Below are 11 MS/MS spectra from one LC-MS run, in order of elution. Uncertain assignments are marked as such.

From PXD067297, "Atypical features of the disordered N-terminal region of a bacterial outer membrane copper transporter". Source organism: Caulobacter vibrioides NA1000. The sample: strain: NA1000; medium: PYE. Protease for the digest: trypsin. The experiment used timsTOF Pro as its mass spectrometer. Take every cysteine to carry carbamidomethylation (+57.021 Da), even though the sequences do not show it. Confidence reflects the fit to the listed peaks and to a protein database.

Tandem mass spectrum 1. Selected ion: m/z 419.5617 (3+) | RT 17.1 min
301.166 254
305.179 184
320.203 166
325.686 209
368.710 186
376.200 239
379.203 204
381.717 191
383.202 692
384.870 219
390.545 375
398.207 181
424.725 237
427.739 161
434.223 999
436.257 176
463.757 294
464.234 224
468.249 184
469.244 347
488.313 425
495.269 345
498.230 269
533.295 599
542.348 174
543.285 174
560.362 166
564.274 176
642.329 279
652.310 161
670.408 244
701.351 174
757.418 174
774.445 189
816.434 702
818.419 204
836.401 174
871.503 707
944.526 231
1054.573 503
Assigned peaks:
434.223	y4
533.295	y5 +V
816.434	y7 +PW
944.526	y8 +K
390.545	y10+++ +PQ
701.351	y6-H2O
463.757	y8-H2O++
1054.573	y9-H2O
Best match: SPQKPWVDTAK
Est. probability: 90%

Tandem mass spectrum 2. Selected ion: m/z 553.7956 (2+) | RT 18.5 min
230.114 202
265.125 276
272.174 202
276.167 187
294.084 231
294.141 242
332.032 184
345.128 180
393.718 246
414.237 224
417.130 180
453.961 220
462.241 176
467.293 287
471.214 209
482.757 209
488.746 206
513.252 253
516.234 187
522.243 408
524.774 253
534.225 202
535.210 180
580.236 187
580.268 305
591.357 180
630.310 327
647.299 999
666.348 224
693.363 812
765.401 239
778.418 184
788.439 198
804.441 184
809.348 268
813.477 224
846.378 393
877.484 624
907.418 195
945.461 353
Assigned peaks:
693.363	y6
877.484	y8 +AL
230.114	b2 +TQ
414.237	b4 +AL
788.439	y7-H2O
Best match: TQALIQASM[+15.9949]K
Est. probability: 90%

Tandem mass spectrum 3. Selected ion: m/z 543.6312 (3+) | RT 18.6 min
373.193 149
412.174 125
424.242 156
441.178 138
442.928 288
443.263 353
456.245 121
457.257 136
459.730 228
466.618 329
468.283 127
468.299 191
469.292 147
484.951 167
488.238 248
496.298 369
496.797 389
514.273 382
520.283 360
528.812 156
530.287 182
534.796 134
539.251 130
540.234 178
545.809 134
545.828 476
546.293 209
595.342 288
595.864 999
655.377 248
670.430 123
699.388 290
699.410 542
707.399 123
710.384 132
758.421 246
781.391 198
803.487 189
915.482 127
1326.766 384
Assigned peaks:
468.299	y4
496.298	y9++
545.828	y10++ +V
1326.766	y12 +HV
442.928	y12+++
699.410	y13++ +A
803.487	y7-NH3
655.377	y12-NH3++
443.263	y12+++ iso1
496.797	y9++ iso1
Best match: ACAHVVGNPVRPPVR
Est. probability: 90%

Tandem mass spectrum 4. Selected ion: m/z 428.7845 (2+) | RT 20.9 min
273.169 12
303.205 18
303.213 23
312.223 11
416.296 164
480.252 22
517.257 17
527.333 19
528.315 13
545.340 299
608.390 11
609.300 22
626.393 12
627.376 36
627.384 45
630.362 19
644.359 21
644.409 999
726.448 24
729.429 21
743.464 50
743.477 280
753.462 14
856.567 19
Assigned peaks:
303.213	y2 +KR
416.296	y3 +L
545.340	y4 +E
273.169	y4++
644.409	y5 +V
743.477	y6 +V
312.223	b3 +IVV
527.333	y4-H2O
528.315	y4-NH3
626.393	y5-H2O
627.384	y5-NH3
726.448	y6-NH3
Best match: IVVELKR
Est. probability: 99%

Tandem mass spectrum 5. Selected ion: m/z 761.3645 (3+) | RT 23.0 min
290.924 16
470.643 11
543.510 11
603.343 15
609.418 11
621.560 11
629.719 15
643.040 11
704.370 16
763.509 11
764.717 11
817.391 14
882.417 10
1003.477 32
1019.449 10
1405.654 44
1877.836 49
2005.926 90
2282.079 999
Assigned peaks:
1405.654	y12
817.391	y14++ +LD
1877.836	y16 +DE
2005.926	y17 +K
1003.477	y17++
2282.079	precursor
Best match: YLKDELDANGNRQENFEAR
Est. probability: 60%

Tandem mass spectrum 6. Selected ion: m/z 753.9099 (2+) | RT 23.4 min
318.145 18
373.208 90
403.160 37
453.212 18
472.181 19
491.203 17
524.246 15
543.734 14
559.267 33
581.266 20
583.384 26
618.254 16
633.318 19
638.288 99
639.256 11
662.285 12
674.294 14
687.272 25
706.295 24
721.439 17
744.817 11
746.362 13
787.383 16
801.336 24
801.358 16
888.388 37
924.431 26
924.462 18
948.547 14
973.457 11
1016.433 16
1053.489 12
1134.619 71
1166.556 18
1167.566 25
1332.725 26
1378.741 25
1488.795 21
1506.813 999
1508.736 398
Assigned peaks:
373.208	y3 +PEK
559.267	y5 +AD
674.294	y6 +D
787.383	y7 +L
924.431	y8 +H
1053.489	y9 +E
1166.556	y10 +I
633.318	y11++ +V
1378.741	y12 +I
583.384	b5
948.547	b8 +HLD
1134.619	b10 +AD
1506.813	precursor
1167.566	y10 iso1
Best match: KIVIEHLDADPEK
Est. probability: 99%

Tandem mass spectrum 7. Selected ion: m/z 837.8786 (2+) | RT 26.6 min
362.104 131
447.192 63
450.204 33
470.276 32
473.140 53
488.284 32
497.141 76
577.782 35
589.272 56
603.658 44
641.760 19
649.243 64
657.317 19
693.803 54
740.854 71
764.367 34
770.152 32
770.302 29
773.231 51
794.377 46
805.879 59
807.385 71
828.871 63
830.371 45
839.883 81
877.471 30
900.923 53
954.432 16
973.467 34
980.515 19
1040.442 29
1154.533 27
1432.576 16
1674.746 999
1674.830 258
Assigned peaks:
488.284	y5
764.367	y7 +EM[+15.9949]
362.104	b3 +MDD
1040.442	b9
447.192	b8-H2O++
805.879	precursor-CH4SO++
828.871	precursor-H2O++
1674.746	precursor
Best match: MDDIEGHLEM[+15.9949]AGVNK
Est. probability: 90%

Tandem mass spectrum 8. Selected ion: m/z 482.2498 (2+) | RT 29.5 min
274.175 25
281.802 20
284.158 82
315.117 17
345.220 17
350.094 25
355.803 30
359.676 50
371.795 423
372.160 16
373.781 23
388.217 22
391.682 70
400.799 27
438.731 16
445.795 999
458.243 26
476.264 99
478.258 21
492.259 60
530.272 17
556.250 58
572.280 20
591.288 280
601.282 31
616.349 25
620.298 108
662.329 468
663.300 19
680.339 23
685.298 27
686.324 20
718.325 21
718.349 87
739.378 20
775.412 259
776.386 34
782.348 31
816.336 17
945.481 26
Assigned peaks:
345.220	y3 +VAR
476.264	y4 +M
591.288	y5 +D
662.329	y6 +A
775.412	y7 +L
388.217	y7++
438.731	y8++ +T
718.349	b7
284.158	b3-H2O
274.175	a3
Best match: STLADMVAR
Est. probability: 99%

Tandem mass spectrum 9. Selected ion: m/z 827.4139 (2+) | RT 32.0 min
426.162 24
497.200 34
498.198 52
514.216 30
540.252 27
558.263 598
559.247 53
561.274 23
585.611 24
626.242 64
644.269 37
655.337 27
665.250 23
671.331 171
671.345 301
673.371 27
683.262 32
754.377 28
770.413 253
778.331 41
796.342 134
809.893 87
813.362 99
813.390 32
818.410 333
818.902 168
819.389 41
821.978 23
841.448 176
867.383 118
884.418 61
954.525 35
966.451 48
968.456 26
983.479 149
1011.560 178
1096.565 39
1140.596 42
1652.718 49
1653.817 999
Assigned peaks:
558.263	y5
671.345	y6 +L
770.413	y7 +V
841.448	y8 +A
954.525	y9 +L
1011.560	y10 +G
1140.596	y11 +E
514.216	b5
813.362	b8 +EGL
884.418	b9 +A
983.479	b10 +V
1096.565	b11 +L
540.252	y5-H2O
754.377	y15-H2O++
426.162	b4-NH3
497.200	b5-NH3
626.242	b6-NH3
683.262	b7-NH3
796.342	b8-NH3
867.383	b9-NH3
966.451	b10-NH3
818.410	precursor-H2O++
818.902	precursor-NH3++
1653.817	precursor
Best match: QQADAEGLAVLPNGDR
Est. probability: 90%

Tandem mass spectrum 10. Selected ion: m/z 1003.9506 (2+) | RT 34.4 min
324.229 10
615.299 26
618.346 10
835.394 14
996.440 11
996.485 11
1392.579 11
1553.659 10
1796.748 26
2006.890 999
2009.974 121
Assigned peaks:
835.394	y7
1392.579	y12
1796.748	y15 +LMC
324.229	b3 +PLL
615.299	b5 +MC
2006.890	precursor
Best match: PLLMCPNCDASMQSVQR
Est. probability: 80%
Lower-ranked matches: PLLMCPNCDASM[+15.9949]QAVQR, probability 10%
Different peptides fit this precursor.

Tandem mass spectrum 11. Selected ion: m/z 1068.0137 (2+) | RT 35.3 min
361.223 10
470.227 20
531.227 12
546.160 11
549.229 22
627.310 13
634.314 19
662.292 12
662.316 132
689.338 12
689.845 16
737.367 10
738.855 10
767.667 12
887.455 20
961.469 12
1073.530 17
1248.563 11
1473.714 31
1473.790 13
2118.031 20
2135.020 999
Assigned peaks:
887.455	y8
1073.530	y10 +GE
1473.714	y14
737.367	y14++
549.229	b6
662.316	b7 +L
961.469	b10 +PTT
1248.563	b13 +TGE
531.227	b6-H2O
2135.020	precursor
Best match: SGEGAFLPTTTGEPANTSLER
Est. probability: 90%